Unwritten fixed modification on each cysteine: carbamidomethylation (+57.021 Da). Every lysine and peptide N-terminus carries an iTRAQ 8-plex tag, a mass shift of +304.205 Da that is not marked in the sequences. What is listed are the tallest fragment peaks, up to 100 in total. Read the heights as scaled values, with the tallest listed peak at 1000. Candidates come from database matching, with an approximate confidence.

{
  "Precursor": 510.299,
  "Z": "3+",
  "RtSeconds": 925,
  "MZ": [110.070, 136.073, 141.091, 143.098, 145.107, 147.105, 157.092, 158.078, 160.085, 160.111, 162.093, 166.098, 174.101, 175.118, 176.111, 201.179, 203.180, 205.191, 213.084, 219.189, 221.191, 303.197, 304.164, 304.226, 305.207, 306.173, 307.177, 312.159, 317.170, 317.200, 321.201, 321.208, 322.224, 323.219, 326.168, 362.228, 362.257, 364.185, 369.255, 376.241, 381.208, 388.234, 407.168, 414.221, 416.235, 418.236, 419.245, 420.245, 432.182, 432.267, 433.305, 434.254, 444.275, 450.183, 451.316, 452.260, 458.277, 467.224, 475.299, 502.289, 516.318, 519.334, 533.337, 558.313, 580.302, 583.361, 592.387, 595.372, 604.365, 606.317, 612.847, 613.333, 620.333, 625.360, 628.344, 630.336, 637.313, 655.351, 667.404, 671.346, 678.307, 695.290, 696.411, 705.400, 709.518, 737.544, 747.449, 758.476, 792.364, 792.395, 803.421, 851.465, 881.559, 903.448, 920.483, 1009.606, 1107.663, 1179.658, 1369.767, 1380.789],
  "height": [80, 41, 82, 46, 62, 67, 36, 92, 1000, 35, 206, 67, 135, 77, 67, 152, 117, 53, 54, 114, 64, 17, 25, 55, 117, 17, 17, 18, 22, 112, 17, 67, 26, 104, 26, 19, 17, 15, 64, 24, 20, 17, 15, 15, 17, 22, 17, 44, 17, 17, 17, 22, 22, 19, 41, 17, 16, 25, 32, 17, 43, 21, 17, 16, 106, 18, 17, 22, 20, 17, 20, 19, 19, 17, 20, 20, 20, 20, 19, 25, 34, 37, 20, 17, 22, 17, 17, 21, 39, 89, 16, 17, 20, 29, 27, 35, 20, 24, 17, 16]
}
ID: KPDIYER (fairly confident, 90%)
PTMs: only the fixed ones
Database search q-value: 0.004
Protein: DNA replication licensing factor MCM4 (Mcm4, P49717)
Organism: Mus musculus
Residues the ladder does not order: P2-D3
Annotated peaks:
y4: 580.302
y6: 792.395
y1: 175.118
b1²⁺: 369.255
imm(Y): 136.073
y5-NH3: 678.307
b3²⁺: 475.299
y2: 304.164
y3: 467.224
a1: 709.518
b5-H2O²⁺: 604.365

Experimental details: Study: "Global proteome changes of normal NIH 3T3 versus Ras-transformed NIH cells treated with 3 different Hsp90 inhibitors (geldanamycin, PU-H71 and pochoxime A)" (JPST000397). Sample origin: Mus musculus. Experimental condition: material: cultured fibroblast cells; time: 24 h treatment; medium: DMEM with 10% fetal bovine serum; mixed in run: normal NIH-3T3 and Ras-transformed NIH-3T3 cells treated with vehicle (DMSO), geldanamycin, PU-H71 or pochoxime A. Peptides were produced with trypsin as the protease. The measurements were made on TripleTOF 5600.